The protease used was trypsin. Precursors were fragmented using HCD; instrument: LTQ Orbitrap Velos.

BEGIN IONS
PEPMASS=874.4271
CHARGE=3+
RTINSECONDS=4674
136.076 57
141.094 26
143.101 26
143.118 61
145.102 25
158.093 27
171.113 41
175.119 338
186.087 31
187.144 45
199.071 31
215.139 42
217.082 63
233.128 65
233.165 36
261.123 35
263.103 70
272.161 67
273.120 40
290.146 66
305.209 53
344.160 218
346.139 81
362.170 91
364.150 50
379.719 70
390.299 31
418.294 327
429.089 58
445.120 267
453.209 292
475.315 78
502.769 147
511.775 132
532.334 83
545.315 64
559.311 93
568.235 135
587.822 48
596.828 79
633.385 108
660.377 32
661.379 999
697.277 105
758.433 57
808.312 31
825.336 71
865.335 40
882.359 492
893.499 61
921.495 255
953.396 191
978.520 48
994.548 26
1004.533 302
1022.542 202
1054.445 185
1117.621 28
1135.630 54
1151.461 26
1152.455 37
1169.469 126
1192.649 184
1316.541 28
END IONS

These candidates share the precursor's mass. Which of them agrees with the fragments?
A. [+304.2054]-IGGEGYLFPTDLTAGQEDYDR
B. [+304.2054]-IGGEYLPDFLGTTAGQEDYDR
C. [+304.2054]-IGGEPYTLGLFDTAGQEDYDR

[+304.2054]-IGGEPYTLGLFDTAGQEDYDR (C).

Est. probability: 99%
Annotation: b(4) 661.379, y(7) 882.359, y(1) 175.119, b(1) 418.294, b(7)-H2O 1004.533, y(3) 453.209, b(6) 921.495, PYT-H2O internal 344.160, b(7) 1022.542, y(8) 953.396, y(9) 1054.445, b(9) 1192.649, y(4) 568.235, y(10) 1169.469, a(4) 633.385, y(5) 697.277, PYT internal 362.170, b(3) 532.334, FDT-H2O internal 346.139, b(2) 475.315, y(6) 825.336, FD internal 263.103, TLG internal 272.161, y(2) 290.146, PY-CO internal 233.128, DT internal 217.082, LG-CO internal 143.118, a(6) 893.499, imm Y 136.076, b(5) 758.433, b(8) 1135.630, intact tag 305.209, FDT internal 364.150, TL-CO internal 187.144, TL internal 215.139, LG internal 171.113, y(2)-NH3 273.120, y(7)-NH3 865.335, y(10)-NH3 1152.455, PY internal 261.123, a(1) 390.299, DT-H2O internal 199.071, y(6)-NH3 808.312, GQ internal 186.087, y(11) 1316.541, b(8)-H2O 1117.621, y(1)-NH3 158.093, y(10)-H2O 1151.461, a(7) 994.548